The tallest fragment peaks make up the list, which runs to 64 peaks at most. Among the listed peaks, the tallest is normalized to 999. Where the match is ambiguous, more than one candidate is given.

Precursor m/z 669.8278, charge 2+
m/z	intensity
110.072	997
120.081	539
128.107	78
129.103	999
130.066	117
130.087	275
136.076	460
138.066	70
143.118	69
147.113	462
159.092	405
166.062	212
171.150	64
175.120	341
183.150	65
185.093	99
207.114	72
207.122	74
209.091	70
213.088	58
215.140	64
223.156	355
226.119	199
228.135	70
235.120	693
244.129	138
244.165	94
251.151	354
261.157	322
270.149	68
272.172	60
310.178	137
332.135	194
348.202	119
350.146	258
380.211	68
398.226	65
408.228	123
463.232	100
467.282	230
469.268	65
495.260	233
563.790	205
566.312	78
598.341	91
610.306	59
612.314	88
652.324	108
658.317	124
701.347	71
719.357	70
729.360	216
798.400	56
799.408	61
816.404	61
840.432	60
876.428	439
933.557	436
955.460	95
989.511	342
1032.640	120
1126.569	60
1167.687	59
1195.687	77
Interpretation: DPHLFAYSFNK, confident
Chemical formula: C64H87N15O17; Monoisotopic mass: 1337.6404 Da; Precursor error: +0.5 ppm; Explained intensity: 67%; Bonds covered: 10 of 10; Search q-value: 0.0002; Measured neutral mass: 1337.641 Da; Order taken from the database: none
Identified fragments:
* 110.072 = imm H
* 120.081 = imm F
* 129.103 = y1-H2O
* 130.087 = y1-NH3
* 136.076 = imm Y
* 147.113 = y1
* 185.093 = a2
* 213.088 = b2
* 223.156 = internal-HL-CO
* 235.120 = internal-PH
* 244.129 = y2-NH3
* 251.151 = internal-HL
* 261.157 = y2
* 332.135 = b3-H2O
* 348.202 = internal-PHL
* 350.146 = b3
* 408.228 = y3
* 463.232 = b4
* 495.260 = y4
* 563.790 = y9 2+
* 566.312 = internal-PHLFA
* 610.306 = b5
* 612.314 = y10 2+
* 658.317 = y5
* 729.360 = y6
* 876.428 = y7
* 989.511 = y8
* 1126.569 = y9

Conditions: Proteolytic enzyme: trypsin. Tandem mass spectra were obtained by HCD.